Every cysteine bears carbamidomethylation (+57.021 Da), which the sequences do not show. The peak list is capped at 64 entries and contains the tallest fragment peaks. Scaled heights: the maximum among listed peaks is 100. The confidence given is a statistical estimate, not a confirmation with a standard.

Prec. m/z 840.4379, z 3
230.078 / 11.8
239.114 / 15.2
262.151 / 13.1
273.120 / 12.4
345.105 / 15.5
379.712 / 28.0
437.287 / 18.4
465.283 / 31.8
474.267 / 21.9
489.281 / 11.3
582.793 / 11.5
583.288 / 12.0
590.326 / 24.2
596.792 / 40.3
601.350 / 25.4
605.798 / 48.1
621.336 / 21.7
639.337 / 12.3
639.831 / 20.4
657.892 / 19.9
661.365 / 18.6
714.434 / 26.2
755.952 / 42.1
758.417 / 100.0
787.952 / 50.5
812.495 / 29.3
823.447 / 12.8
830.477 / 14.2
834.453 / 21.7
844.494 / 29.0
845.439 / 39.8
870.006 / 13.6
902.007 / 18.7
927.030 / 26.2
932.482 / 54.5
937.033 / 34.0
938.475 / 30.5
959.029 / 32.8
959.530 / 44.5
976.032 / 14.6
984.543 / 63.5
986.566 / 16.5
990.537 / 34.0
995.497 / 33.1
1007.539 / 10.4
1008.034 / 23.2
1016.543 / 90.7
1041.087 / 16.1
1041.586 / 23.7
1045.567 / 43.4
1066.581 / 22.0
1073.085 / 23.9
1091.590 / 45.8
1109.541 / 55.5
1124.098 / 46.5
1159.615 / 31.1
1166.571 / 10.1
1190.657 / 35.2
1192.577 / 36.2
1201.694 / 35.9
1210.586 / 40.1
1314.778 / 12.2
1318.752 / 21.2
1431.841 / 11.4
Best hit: NSADCVNVDLLKVTGVNVFPTTR
Confidence: very high, 99%
PTMs: only the fixed ones | Calculated monoisotopic mass: 2518.2850 Da | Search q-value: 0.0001 | Source protein: Flagellar associated protein (CHLRE_02g081050v5, A0A2K3E0J7) | Position in protein: 25-47 | Taxon: Chlamydomonas reinhardtii | Residues the ladder does not order: N1-S2, N7-V8, D9-L10, G15-V16, N17-V18, P20-R23
Assigned peaks:
230.078 / 11.8 [n/a]
239.114 / 15.2 [n/a]
262.151 / 13.1 [n/a]
273.120 / 12.4 [b(3)]
345.105 / 15.5 [n/a]
379.712 / 28.0 [n/a]
437.287 / 18.4 [n/a]
465.283 / 31.8 [n/a]
474.267 / 21.9 [y(4)]
489.281 / 11.3 [n/a]
582.793 / 11.5 [n/a]
583.288 / 12.0 [n/a]
590.326 / 24.2 [n/a]
596.792 / 40.3 [n/a]
601.350 / 25.4 [n/a]
605.798 / 48.1 [n/a]
621.336 / 21.7 [y(5)]
639.337 / 12.3 [n/a]
639.831 / 20.4 [n/a]
657.892 / 19.9 [n/a]
661.365 / 18.6 [n/a]
714.434 / 26.2 [n/a]
755.952 / 42.1 [n/a]
758.417 / 100.0 [n/a]
787.952 / 50.5 [n/a]
812.495 / 29.3 [n/a]
823.447 / 12.8 [n/a]
830.477 / 14.2 [y(15)(2+)]
834.453 / 21.7 [y(7)]
844.494 / 29.0 [n/a]
845.439 / 39.8 [n/a]
870.006 / 13.6 [n/a]
902.007 / 18.7 [n/a]
927.030 / 26.2 [n/a]
932.482 / 54.5 [n/a]
937.033 / 34.0 [y(17)(2+)]
938.475 / 30.5 [n/a]
959.029 / 32.8 [n/a]
959.530 / 44.5 [n/a]
976.032 / 14.6 [n/a]
984.543 / 63.5 [n/a]
986.566 / 16.5 [y(18)(2+)]
990.537 / 34.0 [y(9)]
995.497 / 33.1 [n/a]
1007.539 / 10.4 [n/a]
1008.034 / 23.2 [n/a]
1016.543 / 90.7 [n/a]
1041.087 / 16.1 [n/a]
1041.586 / 23.7 [n/a]
1045.567 / 43.4 [n/a]
1066.581 / 22.0 [y(19)(2+)]
1073.085 / 23.9 [n/a]
1091.590 / 45.8 [y(10)]
1109.541 / 55.5 [n/a]
1124.098 / 46.5 [y(20)(2+)]
1159.615 / 31.1 [y(21)(2+)]
1166.571 / 10.1 [n/a]
1190.657 / 35.2 [y(11)]
1192.577 / 36.2 [n/a]
1201.694 / 35.9 [n/a]
1210.586 / 40.1 [n/a]
1314.778 / 12.2 [n/a]
1318.752 / 21.2 [y(12)]
1431.841 / 11.4 [y(13)]

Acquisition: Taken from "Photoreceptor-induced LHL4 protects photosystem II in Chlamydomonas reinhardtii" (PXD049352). Sample organism: Chlamydomonas reinhardtii. For digestion, trypsin was used. MS instrument: Orbitrap Exploris 480.